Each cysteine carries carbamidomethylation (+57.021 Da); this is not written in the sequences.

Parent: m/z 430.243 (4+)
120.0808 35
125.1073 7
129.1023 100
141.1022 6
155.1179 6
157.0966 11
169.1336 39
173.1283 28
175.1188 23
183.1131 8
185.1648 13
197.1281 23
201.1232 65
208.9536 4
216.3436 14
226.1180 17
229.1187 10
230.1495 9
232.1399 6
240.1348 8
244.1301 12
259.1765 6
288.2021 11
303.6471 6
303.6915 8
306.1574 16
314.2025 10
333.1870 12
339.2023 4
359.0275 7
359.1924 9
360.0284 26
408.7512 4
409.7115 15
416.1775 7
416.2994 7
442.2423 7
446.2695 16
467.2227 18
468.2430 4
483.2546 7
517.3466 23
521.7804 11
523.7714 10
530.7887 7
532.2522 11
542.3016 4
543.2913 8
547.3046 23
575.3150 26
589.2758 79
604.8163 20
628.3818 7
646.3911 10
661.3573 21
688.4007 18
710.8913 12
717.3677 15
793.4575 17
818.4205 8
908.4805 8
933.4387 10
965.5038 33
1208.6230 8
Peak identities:
m/z 201.12: b2
m/z 120.08: immonium F
m/z 965.50: y8
m/z 173.13: a2
m/z 175.12: y1
m/z 517.35: y4
m/z 547.30: y9 2+
m/z 661.36: y11 2+
m/z 604.82: y10 2+
m/z 793.46: y6
m/z 710.89: y12 2+
m/z 288.20: y2
m/z 646.39: y5
m/z 359.19: int(ETK)
m/z 183.11: b2-H2O
m/z 908.48: y7
m/z 1208.62: y10
m/z 483.25: y8 2+
m/z 628.38: y5-H2O
m/z 416.30: y3
m/z 416.18: int(DKGD)
m/z 259.18: y4 2+
Plausible peptides: {"LSPVIDKGDFETKLR": "99%"}
PTMs: none; Calculated mass: 1716.9410 Da; Backbone bonds with an ion: 13 of 14; Organism: Streptococcus mutans; Observed mass: 1716.943 Da; Order not shown by the fragments: L1-S2
Another precursor seems to contribute: QKVGFLLDTKGPEMR [z=4] - y2 306.16, y4 532.25, y5 589.28, y6 717.37, y7 818.42, y8 933.44

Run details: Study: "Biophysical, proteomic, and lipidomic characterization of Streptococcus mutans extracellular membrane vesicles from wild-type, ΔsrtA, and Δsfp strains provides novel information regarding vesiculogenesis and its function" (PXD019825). The sample was obtained from Streptococcus mutans serotype C. Experimental condition: material: cytoplasmic membrane; medium: Terleckyj defined medium; genotype: wild type. Digest: trypsin. The instrument in this experiment was Q Exactive HF.